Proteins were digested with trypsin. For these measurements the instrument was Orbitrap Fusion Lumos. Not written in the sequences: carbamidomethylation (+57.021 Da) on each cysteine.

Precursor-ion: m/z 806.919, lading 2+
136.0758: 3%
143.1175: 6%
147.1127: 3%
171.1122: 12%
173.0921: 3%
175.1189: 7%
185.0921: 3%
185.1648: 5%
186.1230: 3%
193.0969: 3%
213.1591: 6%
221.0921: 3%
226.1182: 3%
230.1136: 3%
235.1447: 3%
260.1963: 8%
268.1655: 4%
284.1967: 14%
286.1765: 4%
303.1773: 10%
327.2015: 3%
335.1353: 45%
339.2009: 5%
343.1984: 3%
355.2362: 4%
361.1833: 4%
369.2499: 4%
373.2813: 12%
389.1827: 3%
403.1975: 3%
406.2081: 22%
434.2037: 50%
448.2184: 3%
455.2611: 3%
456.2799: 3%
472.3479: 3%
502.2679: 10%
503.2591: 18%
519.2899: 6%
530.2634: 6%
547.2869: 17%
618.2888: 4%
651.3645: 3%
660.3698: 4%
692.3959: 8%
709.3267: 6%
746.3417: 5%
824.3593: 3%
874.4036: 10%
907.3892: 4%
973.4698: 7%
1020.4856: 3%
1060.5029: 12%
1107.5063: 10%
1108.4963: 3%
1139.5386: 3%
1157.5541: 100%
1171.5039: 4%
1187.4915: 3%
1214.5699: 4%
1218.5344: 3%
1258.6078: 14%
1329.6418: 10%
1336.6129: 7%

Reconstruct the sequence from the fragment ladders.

Taking the precursor at m/z 806.919 with its charge of 2+, we get a neutral mass of 1611.823 Da.

Series: y; read from: C-terminus; start: water plus a proton (19.018):
y1 175.1189: +156.1011 = R
y2 303.1773: +128.0584 = Q
y4 503.2591: +200.0818 = possibly A + E
y5 618.2888: +115.0297 = D
y6 746.3417: +128.0529 = Q
y7 874.4036: +128.0619 = Q
y8 973.4698: +99.0662 = V
y9 1060.5029: +87.0331 = S
y10 1157.5541: +97.0512 = P
y11 1258.6078: +101.0537 = T
y12 1329.6418: +71.0340 = A
From the final y ion to the full peptide (MH+): 283.19 = a gap, left open

b ladder (N-terminus first), start = proton (1.007):
b2 171.1122: +170.1049 = possibly A + V, or G + L/I
b3 284.1967: +113.0845 = L/I
b4 355.2362: +71.0395 = A
b5 456.2799: +101.0437 = T

So far the sequence reads <170.1049>LATPSVQQD<200.0818>QR, with masses in place of the unread parts. L stands for leucine or isoleucine, which have the same mass.

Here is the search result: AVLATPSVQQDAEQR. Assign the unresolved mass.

AV weighs 170.106, for the gap of 170.1049.
AE weighs 200.080, for the gap of 200.0818.
Peptide mass: 1611.822 Da (calculated).

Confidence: secure, 99%
Labelled peaks:
y1: 175.1189
y2: 303.1773
y4: 503.2591
y5: 618.2888
y6: 746.3417
y7: 874.4036
y8: 973.4698
y9: 1060.5029
y10: 1157.5541
y11: 1258.6078
y12: 1329.6418
b2: 171.1122
b3: 284.1967
b4: 355.2362
b5: 456.2799
y10-H2O: 1139.5386
a2: 143.1175
AT internal: 173.0921
PS internal: 185.0921
VL-CO internal: 185.1648
VL internal: 213.1591
LAT-H2O internal: 268.1655
LAT internal: 286.1765